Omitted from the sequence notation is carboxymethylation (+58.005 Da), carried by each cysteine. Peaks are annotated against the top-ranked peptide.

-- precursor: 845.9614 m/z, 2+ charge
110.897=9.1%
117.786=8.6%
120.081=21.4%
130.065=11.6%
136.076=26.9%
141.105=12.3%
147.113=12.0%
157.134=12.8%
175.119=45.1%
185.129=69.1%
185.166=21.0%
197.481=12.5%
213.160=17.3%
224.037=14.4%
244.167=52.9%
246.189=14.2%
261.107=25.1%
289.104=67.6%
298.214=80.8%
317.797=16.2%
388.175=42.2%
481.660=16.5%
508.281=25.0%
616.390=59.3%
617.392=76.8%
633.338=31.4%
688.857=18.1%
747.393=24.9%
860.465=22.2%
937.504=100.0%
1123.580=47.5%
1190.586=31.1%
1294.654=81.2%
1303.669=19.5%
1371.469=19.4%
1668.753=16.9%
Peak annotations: y1 147.113, y2 244.167, y4 508.281, y9 937.504, y10 1123.580, y12 1294.654, b2 185.129, b3 298.214, y13-NH3(2+) 688.857, a2 157.134, int. LV-CO 185.166, int. LV 213.160, imm Y 136.076
Leading candidate: LALVGNWGTTGLTYPK
Confidence: secure
Lower-ranked matches: -
Calculated monoisotopic mass: 1689.9090 Da | Precursor error: -0.4 ppm | Matched intensity: 48% | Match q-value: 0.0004 | Protein: Dysferlin (DYSF, O75923) | Measured neutral mass: 1689.908 Da | Order taken from the database: L1-A2, G5-N6, G8-L12, T13-Y14

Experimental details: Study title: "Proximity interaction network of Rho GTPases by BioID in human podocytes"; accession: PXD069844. In terms of species, the sample is from Homo sapiens. Experimental condition: material: immortalized podocytes, streptavidin pulldown; treatment: BioID bait Rac1; genotype: wild type. Digestion was done with trypsin. Measurements were performed with Orbitrap Fusion as the instrument.